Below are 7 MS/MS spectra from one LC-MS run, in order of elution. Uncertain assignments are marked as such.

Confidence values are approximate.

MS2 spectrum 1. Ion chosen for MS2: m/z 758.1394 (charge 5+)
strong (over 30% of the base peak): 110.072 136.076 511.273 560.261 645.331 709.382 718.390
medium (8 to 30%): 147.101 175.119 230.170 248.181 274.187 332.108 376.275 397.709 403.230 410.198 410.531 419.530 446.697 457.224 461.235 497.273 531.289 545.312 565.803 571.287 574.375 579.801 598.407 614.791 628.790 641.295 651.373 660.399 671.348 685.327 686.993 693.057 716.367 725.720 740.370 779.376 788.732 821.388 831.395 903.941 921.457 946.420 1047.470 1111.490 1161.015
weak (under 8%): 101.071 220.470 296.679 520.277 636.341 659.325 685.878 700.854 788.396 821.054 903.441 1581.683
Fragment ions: 175.119 is y1; 274.187 is y2; 403.230 is y3; 531.289 is y4; 645.331 is y5; 716.367 is y6; 831.395 is y7; 946.420 is y8; 1047.470 is y9; 446.697 is b5 2+; 560.261 is b7 2+; 628.790 is b8 2+; 419.530 is b8 3+; 685.327 is b9 2+; 457.224 is b9 3+; 296.679 is b3-H3PO4 2+; 397.709 is b5-H3PO4 2+; 511.273 is b7-H3PO4 2+; 579.801 is b8-H3PO4 2+; 636.341 is b9-H3PO4 2+; 685.878 is b10-H3PO4 2+; 332.108 is internal TDD; 101.071 is imm. Q; 110.072 is imm. H; 136.076 is imm. Y; 230.170 is tag ion
Proposed peptide: (+229.16)-RHS(+79.97)SDINHLVTQGRES(+79.97)PEGSYTDDANQEVR
Est. probability: 55%
Alternative assignments: (+229.16)-RHS(+79.97)SDINHLVTQGRESPEGS(+79.97)YTDDANQEVR (confidence 15%); (+229.16)-RHS(+79.97)SDINHLVTQGRESPEGSY(+79.97)TDDANQEVR (confidence 10%); (+229.16)-RHSS(+79.97)DINHLVTQGRES(+79.97)PEGSYTDDANQEVR (confidence 10%)
Species: Mus musculus

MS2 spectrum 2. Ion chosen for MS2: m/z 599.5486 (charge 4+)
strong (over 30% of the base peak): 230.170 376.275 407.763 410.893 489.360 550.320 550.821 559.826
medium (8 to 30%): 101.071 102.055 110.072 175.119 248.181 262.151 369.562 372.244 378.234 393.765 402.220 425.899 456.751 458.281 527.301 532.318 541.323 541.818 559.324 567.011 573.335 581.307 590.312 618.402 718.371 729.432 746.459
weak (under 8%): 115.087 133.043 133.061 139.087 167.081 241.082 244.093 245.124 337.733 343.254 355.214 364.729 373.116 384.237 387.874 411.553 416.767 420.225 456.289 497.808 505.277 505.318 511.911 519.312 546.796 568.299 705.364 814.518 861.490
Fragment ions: 376.275 is y1; 489.360 is y2; 618.402 is y3; 746.459 is y4; 861.490 is y5; 337.733 is b2 2+; 456.751 is b4 2+; 505.277 is b5 2+; 729.432 is y4-NH3; 364.729 is y4-H2O 2+; 372.244 is b3-H3PO4 2+; 814.518 is b4-H3PO4; 407.763 is b4-H3PO4 2+; 456.289 is b5-H3PO4 2+; 546.796 is b6-H2O 2+; 590.312 is b7-H3PO4 2+; 373.116 is internal PC(+57.02)D; 101.071 is imm. Q; 102.055 is imm. E; 133.043 is imm. C(cam); 230.170 is tag ion
Proposed peptide: (+229.16)-SK(+229.16)S(+79.97)APTS(+79.97)PC(+57.02)DQELK(+229.16)
Est. probability: 50%
Alternative assignments: (+229.16)-SK(+229.16)S(+79.97)APT(+79.97)SPC(+57.02)DQELK(+229.16) (confidence 35%); (+229.16)-S(+79.97)K(+229.16)SAPTS(+79.97)PC(+57.02)DQELK(+229.16) (confidence 10%); (+229.16)-S(+79.97)K(+229.16)SAPT(+79.97)SPC(+57.02)DQELK(+229.16) (confidence 5%)
Species: Mus musculus

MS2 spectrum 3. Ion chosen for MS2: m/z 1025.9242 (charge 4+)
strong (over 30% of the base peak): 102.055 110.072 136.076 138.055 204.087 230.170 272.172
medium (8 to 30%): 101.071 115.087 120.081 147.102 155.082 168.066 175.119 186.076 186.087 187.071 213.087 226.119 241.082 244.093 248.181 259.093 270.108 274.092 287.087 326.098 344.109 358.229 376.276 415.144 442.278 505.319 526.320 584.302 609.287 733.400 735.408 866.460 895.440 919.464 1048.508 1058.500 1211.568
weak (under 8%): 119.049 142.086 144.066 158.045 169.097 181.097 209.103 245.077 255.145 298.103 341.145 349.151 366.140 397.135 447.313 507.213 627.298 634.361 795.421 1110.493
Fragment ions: 376.276 is y1; 505.319 is y2; 634.361 is y3; 735.408 is y4; 895.440 is y5; 1058.500 is y6; 1110.493 is b7-NH3; 101.071 is imm. Q; 102.055 is imm. E; 110.072 is imm. H; 120.081 is imm. F; 136.076 is imm. Y; 230.170 is tag ion
Proposed peptide: (+229.16)-M(+15.99)QS(+79.97)IARDS(+79.97)DEGSEEEFFDAHENLYC(+57.02)TEEK(+229.16)
Est. probability: 25%
Alternative assignments: (+229.16)-M(+15.99)QS(+79.97)IARDSDEGS(+79.97)EEEFFDAHENLYC(+57.02)TEEK(+229.16) (confidence 20%); (+229.16)-M(+15.99)QSIARDS(+79.97)DEGS(+79.97)EEEFFDAHENLYC(+57.02)TEEK(+229.16) (confidence 10%)

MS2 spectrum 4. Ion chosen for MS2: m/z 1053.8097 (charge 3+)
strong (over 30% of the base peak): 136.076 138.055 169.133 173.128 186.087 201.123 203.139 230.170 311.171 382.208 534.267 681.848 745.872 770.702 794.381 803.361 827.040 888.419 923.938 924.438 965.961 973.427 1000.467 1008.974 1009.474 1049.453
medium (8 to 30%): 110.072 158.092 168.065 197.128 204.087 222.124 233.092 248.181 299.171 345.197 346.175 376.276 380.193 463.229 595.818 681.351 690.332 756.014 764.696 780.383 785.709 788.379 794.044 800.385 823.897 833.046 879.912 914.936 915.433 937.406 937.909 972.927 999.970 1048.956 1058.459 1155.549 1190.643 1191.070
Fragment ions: 203.139 is y2; 345.197 is b1; 595.818 is b6 2+; 681.351 is b8 2+; 745.872 is b9 2+; 937.406 is b12 2+; 972.927 is b13 2+; 780.383 is b10-H3PO4 2+; 823.897 is b11-H3PO4 2+; 888.419 is b12-H3PO4 2+; 923.938 is b13-H3PO4 2+; 299.171 is internal NAI; 311.171 is internal PVN; 382.208 is internal PVNA; 136.076 is imm. Y; 230.170 is tag ion; 681.848 is b8 2+ iso1; 924.438 is b13-H3PO4 2+ iso1; 937.909 is b12 2+ iso1; 973.427 is b13 2+ iso1
Proposed peptide: (+229.16)-DK(+229.16)EETEGNES(+79.97)SEATS(+79.97)PVNAIYSLA
Est. probability: 45%
Alternative assignments: (+229.16)-DK(+229.16)EETEGNES(+79.97)SEATSPVNAIY(+79.97)SLA (confidence 15%); (+229.16)-DK(+229.16)EETEGNES(+79.97)SEATSPVNAIYS(+79.97)LA (confidence 15%); (+229.16)-DK(+229.16)EETEGNESS(+79.97)EATS(+79.97)PVNAIYSLA (confidence 5%)

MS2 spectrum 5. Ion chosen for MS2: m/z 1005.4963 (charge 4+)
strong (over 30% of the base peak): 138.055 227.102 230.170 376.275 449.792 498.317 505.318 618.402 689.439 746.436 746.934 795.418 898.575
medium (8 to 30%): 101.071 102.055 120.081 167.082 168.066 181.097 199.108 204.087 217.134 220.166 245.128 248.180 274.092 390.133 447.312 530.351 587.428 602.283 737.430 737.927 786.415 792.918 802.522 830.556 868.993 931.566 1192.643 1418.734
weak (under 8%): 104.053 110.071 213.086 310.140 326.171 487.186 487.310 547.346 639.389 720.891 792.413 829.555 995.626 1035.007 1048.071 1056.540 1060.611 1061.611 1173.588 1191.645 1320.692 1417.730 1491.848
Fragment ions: 376.275 is y1; 505.318 is y2; 618.402 is y3; 689.439 is y4; 802.522 is y5; 931.566 is y6; 1060.611 is y7; 1191.645 is y8; 1320.692 is y9; 587.428 is b1; 829.555 is b3; 795.418 is b10 2+; 487.310 is y2-H2O; 898.575 is b4-H3PO4; 449.792 is b4-H3PO4 2+; 995.626 is b5-H3PO4; 498.317 is b5-H3PO4 2+; 1491.848 is b10-H3PO4; 746.436 is b10-H3PO4 2+; 786.415 is b10-H2O 2+; 199.108 is internal PE-CO; 217.134 is internal PF-CO; 227.102 is internal PE; 245.128 is internal PF; 390.133 is internal EME; 487.186 is internal PEME; 602.283 is internal PFLED; 102.055 is imm. E; 104.053 is imm. M; 120.081 is imm. F; 230.170 is tag ion; 746.934 is b10-H3PO4 2+ iso1; 1061.611 is y7 iso1; 1192.643 is y8 iso1
Proposed peptide: (+229.16)-K(+229.16)LES(+79.97)PPPSTNPFLEDETT(+79.97)PEMEELALEK(+229.16)
Est. probability: 75%
Alternative assignments: (+229.16)-K(+229.16)LES(+79.97)PPPSTNPFLEDET(+79.97)TPEMEELALEK(+229.16) (confidence 20%)
Species: Mus musculus

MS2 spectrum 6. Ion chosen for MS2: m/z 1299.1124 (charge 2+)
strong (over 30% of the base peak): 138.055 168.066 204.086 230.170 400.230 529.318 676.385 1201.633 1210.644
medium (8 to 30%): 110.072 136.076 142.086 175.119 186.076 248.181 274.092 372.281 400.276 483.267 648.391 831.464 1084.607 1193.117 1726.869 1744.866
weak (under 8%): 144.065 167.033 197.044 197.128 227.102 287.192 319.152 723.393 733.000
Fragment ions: 175.119 is y1; 400.230 is y3; 287.192 is b1; 400.276 is b2; 529.318 is b3; 676.385 is b4; 483.267 is y4-H3PO4; 372.281 is a2; 648.391 is a4; 110.072 is imm. H; 230.170 is tag ion
Proposed peptide: (+229.16)-GIEFPMADLDALS(+79.97)PIHT(+79.97)PQR
Est. probability: 90%
Alternative assignments: none in contention
Precursor mass error: +3.9 ppm
Explained intensity: 37%
Cleavages seen: 6 of 19
Species: Mus musculus

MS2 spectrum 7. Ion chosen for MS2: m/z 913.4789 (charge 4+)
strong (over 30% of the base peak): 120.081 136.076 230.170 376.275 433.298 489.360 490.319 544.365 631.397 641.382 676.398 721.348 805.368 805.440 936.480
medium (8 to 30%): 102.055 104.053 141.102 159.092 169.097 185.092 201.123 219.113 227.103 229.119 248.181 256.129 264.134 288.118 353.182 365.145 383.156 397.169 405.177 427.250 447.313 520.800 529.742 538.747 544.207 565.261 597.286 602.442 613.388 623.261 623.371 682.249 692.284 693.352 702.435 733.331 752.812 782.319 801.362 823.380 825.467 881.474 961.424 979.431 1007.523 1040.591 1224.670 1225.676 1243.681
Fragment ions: 376.275 is y1; 447.313 is y2; 544.365 is y3; 631.397 is y4; 702.435 is y5; 721.348 is b5; 613.388 is y4-H2O; 1040.591 is y9-H2O; 520.800 is y9-H2O 2+; 1224.670 is y11-H2O; 427.250 is b3-H3PO4; 623.371 is b5-H3PO4; 693.352 is a5; 256.129 is internal APS; 288.118 is internal TAD; 353.182 is internal APSP; 405.177 is internal DAFA; 597.286 is internal PVPESS; 102.055 is imm. E; 120.081 is imm. F; 230.170 is tag ion; 1225.676 is y11-H2O iso1
Proposed peptide: (+229.16)-GAS(+79.97)PVPESSLTADLLSVDAFAAPSPASTASPAK(+229.16)
Est. probability: 25%
Alternative assignments: (+229.16)-GASPVPESSLTADLLSVDAFAAPSPAS(+79.97)TASPAK(+229.16) (confidence 20%); (+229.16)-GASPVPESSLTADLLSVDAFAAPSPAST(+79.97)ASPAK(+229.16) (confidence 10%)

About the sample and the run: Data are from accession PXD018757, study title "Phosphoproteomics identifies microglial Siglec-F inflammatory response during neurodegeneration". organism=Mus musculus. The sample: method: TMT labelled, phosphopeptide enrichment, LC-MS/MS. Proteins were cut into peptides with trypsin. Fragmentation type: HCD.